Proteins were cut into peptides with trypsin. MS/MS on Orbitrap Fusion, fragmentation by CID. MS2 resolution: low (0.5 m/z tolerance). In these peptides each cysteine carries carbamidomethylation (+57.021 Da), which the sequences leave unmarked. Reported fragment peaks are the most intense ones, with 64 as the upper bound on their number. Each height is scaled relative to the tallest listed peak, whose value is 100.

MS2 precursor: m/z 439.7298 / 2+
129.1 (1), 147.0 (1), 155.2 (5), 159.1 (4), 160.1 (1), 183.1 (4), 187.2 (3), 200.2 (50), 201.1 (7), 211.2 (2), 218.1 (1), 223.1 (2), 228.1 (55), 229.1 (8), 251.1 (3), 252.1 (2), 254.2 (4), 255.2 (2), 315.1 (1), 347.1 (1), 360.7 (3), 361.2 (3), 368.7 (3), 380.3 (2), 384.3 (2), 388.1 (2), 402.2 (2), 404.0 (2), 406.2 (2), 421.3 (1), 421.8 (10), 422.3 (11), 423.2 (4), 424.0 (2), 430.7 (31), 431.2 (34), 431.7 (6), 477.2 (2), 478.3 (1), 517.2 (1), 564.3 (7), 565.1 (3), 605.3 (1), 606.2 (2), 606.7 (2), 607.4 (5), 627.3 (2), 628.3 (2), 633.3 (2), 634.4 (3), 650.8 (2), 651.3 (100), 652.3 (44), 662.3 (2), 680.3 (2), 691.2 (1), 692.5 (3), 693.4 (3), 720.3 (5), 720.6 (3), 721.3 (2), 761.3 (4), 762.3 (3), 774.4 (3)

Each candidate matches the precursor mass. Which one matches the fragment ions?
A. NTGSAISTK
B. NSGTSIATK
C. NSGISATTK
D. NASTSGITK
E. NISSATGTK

The answer is E. Matched b and y ions stand at 3 for A, 1 for B, 2 for C, 5 for D and 8 for E.

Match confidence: 98%
Ions assigned: a2 = 200.2; b2 = 228.1; p-H2O^2+ = 430.7; y5 = 477.2; y6 = 564.3; y6 isotope = 565.1; y7-NH3 = 634.4; y7 = 651.3; y7 isotope = 652.3